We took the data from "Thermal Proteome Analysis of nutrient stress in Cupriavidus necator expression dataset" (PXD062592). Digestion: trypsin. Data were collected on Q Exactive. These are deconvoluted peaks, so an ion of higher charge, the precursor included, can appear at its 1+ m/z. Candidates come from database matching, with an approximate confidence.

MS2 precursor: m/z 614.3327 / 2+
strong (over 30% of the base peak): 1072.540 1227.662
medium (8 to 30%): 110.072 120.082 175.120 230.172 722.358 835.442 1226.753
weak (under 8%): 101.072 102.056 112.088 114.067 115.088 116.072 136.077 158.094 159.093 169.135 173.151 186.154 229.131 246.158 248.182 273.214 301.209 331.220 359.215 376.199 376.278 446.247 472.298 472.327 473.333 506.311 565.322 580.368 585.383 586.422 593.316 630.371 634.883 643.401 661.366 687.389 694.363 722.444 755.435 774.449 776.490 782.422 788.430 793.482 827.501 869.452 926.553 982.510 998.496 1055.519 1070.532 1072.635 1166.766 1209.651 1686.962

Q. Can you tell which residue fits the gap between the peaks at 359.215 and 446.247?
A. A residue mass of 87.032, that of serine (S), matches the observed gap of 87.032.

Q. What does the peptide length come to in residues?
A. The peptide is 8 residues long.

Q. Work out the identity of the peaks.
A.
* 175.120 = y1 +R
* 246.158 = y2 +A
* 506.311 = y4 +LF
* 782.422 = y6 +FE
* 869.452 = y7 +S
* 359.215 = b1 +[+229.1629]-E
* 446.247 = b2 +S
* 593.316 = b3 +F
* 722.358 = b4 +E
* 835.442 = b5 +L
* 982.510 = b6 +F
* 158.094 = y1-NH3
* 229.131 = y2-NH3
* 376.199 = y3-NH3
* 331.220 = a1
* 565.322 = a3
* 694.363 = a4
* 1227.662 = parent
* 102.056 = Imm-E
* 112.088 = Imm-R-NH3
* 120.082 = Imm-F
* 230.172 = intact tag

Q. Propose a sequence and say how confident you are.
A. [+229.1629]-ESFELFAR (high)

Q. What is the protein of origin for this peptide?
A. Protein translocase subunit SecA (secA, Q0K6N3), residues 816 to 823.

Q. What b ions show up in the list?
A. b1, b2, b3, b4, b5 and b6.